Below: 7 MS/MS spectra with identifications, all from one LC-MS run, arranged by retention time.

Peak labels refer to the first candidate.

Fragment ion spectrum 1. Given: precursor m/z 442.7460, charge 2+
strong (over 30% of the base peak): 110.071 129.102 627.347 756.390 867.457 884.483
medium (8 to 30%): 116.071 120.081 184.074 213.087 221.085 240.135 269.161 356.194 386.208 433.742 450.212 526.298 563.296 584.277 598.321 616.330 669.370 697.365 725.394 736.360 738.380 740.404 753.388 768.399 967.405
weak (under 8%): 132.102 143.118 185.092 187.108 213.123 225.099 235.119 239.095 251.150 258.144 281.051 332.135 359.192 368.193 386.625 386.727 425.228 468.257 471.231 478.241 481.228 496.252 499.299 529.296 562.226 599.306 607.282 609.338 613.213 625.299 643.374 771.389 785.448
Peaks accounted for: 132.102: y1 +L; 269.161: y2 +H; 356.194: y3 +S; 526.298: y5 +GL; 627.347: y6 +T; 756.390: y7 +E; 258.144: b2 +KE; 359.192: b3 +T; 529.296: b5 +GL; 616.330: b6 +S; 753.388: b7 +H; 251.150: y2-18; 609.338: y6-18; 738.380: y7-18; 240.135: b2-18; 598.321: b6-18; 599.306: b6-17; 736.360: b7-17; 368.193: b7-18^2; 725.394: a7; 433.742: p-18^2; 884.483: p; 110.071: Imm-H
Rank 1: KETGLSHL
Reliability: 0.99
Mods: none
Formula: C38H65N11O13
Neutral mass: 883.477 Da
Order not fixed by the main ion series: G4-L5

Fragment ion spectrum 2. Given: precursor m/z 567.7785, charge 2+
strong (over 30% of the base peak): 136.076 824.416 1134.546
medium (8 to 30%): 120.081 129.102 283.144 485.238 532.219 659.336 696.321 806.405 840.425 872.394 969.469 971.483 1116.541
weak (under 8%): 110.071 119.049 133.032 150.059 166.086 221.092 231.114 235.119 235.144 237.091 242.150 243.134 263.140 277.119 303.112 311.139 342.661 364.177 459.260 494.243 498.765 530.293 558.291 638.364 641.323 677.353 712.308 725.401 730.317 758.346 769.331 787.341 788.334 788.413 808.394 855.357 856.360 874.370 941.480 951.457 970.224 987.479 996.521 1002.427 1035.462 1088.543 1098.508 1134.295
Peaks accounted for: 166.086: y1 +F; 696.321: y6; 824.416: y7 +K; 971.483: y8 +F; 311.139: b2 +YF; 638.364: b5 +KKA; 725.401: b6 +S; 840.425: b7 +D; 969.469: b8 +E; 485.238: b8^2; 277.119: y2-18; 806.405: y7-18; 951.457: b8-18; 283.144: a2; 941.480: a8; 1134.546: p; 120.081: Imm-F; 136.076: Imm-Y
Rank 1: YFKKASDEF
Reliability: 0.99
Mods: none
Formula: C54H75N11O16
Neutral mass: 1133.542 Da
Order not fixed by the main ion series: K4-A5

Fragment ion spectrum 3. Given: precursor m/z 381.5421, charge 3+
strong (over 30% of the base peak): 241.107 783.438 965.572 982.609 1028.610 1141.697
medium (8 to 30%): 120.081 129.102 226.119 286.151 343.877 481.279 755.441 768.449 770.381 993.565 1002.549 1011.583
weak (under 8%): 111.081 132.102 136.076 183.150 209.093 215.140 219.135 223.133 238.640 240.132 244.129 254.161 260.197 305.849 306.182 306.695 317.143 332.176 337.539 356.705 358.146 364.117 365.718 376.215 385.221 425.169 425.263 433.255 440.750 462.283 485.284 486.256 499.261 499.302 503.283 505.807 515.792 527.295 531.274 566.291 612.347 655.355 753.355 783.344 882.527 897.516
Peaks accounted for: 531.274: y4; 286.151: b2 +RE; 385.221: b3 +V; 499.261: b4 +N; 612.347: b5 +L; 768.449: b6 +R; 433.255: b7^2 +P; 993.565: b8 +Q; 358.146: y3-17; 376.215: b6-17^2; 965.572: a8
Rank 1: REVNLRPQM
Reliability: 0.90
Mods: none
Formula: C47H83N17O14S
Neutral mass: 1141.604 Da
Order not fixed by the main ion series: R1-E2

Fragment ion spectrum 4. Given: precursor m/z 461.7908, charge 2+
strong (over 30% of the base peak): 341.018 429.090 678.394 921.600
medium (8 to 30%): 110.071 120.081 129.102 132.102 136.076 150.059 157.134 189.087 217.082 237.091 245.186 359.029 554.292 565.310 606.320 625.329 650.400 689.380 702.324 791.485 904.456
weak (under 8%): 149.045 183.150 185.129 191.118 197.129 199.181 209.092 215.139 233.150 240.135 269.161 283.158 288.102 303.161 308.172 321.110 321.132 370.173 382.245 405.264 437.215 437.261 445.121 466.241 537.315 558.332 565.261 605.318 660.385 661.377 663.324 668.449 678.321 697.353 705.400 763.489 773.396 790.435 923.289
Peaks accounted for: 132.102: y1 +L; 245.186: y2 +I; 466.241: b4; 565.310: b5 +V; 283.158: b5^2; 678.394: b6 +I; 791.485: b7 +I; 240.135: b2-18; 660.385: b6-18; 537.315: a5; 650.400: a6; 763.489: a7; 308.172: internal-HAV; 437.215: internal-EHAV; 110.071: Imm-H
Rank 1: KEHAVIIL
Reliability: 0.90
Could also be: DRPPVLLI, probability 0.05
Mods: none
Formula: C43H75N11O11
Neutral mass: 921.567 Da
Order not fixed by the main ion series: K1-A4

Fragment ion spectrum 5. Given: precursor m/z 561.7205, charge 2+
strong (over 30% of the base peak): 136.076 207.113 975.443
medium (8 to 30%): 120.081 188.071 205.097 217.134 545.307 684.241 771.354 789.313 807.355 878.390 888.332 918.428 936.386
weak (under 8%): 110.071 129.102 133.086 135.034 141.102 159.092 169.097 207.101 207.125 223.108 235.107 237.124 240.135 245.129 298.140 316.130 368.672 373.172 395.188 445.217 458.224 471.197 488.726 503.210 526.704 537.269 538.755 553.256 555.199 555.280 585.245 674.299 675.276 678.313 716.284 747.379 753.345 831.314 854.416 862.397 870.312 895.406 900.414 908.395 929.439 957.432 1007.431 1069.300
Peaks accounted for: 205.097: y1 +W; 471.197: y3 +HE; 585.245: y4 +N; 716.284: y5 +M; 831.314: y6 +D; 888.332: y7 +G; 235.107: b2 +AY; 789.313: b7; 316.130: y2-18; 870.312: y7-18; 207.113: a2; 110.071: Imm-H; 136.076: Imm-Y; 159.092: Imm-W
Rank 1: AYGDMNHEW
Reliability: 0.99
Mods: none
Formula: C49H63N13O16S
Neutral mass: 1121.426 Da
Order not fixed by the main ion series: A1-Y2
Looks chimeric with: FPAEKESEW/2 at m/z 561.76, with 245.129: b2; 678.313: y5; 807.355: y6; 878.390: y7; 918.428: b8; 975.443: y8

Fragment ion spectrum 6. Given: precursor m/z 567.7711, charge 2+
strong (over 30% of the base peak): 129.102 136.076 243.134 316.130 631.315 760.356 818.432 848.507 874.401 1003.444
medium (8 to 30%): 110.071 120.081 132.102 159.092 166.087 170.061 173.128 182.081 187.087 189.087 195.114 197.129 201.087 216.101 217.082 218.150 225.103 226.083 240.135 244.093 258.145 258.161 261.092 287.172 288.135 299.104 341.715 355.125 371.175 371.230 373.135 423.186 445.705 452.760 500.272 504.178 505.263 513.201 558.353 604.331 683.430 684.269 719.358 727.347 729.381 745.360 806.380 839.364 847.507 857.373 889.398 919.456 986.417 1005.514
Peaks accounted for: 132.102: y1 +L; 258.145: b2 +KE; 371.230: b3 +L; 500.272: b4 +E; 631.315: b5 +M; 760.356: b6 +E; 874.401: b7 +N; 1003.444: b8 +E; 243.134: y2-18; 240.135: b2-18; 857.373: b7-17; 986.417: b8-17; 355.125: internal-ENE-18; 373.135: internal-ENE; 504.178: internal-EMEN
Rank 1: KELEMENEL
Reliability: 0.99
Mods: none
Formula: C47H79N11O19S
Neutral mass: 1133.528 Da
Order not fixed by the main ion series: K1-E2

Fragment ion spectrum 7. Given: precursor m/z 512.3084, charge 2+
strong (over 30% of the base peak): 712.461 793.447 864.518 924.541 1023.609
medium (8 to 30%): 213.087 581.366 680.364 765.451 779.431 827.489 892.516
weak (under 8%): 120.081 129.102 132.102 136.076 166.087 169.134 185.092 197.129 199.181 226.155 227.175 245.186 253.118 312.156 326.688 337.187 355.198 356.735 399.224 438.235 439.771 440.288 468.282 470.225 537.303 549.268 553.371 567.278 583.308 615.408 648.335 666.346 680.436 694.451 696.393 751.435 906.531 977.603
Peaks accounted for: 132.102: y1 +L; 245.186: y2 +L; 615.408: y5 +KEL; 712.461: y6 +P; 356.735: y6^2; 827.489: y7 +D; 924.541: y8 +P; 197.129: b2 +VP; 312.156: b3 +D; 537.303: b5 +PK; 666.346: b6 +E; 779.431: b7 +L; 892.516: b8 +L; 227.175: y2-18; 694.451: y6-18; 906.531: y8-18; 648.335: b6-18; 169.134: a2; 751.435: a7; 864.518: a8; 1023.609: p; 185.092: internal-PD-28; 213.087: internal-PD; 226.155: internal-PK; 337.187: internal-PKE-18; 355.198: internal-PKE; 438.235: internal-PDPK; 468.282: internal-PKEL; 470.225: internal-DPKE; 567.278: internal-PDPKE; 581.366: internal-PKELL; 680.364: internal-PDPKEL
Rank 1: VPDPKELLL
Reliability: 0.99
Mods: none
Formula: C48H82N10O14
Neutral mass: 1022.602 Da
Order not fixed by the main ion series: none

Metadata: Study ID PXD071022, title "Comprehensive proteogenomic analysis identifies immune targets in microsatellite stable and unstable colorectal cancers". Derived from Homo sapiens. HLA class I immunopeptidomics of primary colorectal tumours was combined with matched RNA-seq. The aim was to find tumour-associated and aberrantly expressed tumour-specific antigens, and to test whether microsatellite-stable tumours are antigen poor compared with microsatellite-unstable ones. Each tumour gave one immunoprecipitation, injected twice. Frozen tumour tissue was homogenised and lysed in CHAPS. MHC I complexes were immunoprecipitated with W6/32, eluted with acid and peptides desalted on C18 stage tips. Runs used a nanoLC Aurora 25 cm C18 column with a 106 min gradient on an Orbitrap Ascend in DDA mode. Experimental condition: material: primary tumor tissue (large intestine); clinical group: colorectal adenocarcinoma; extract: HLA class I peptides (W6/32 immunoprecipitation). Sample preparation did not include digestion with a protease. Note that the instrument was Orbitrap Ascend.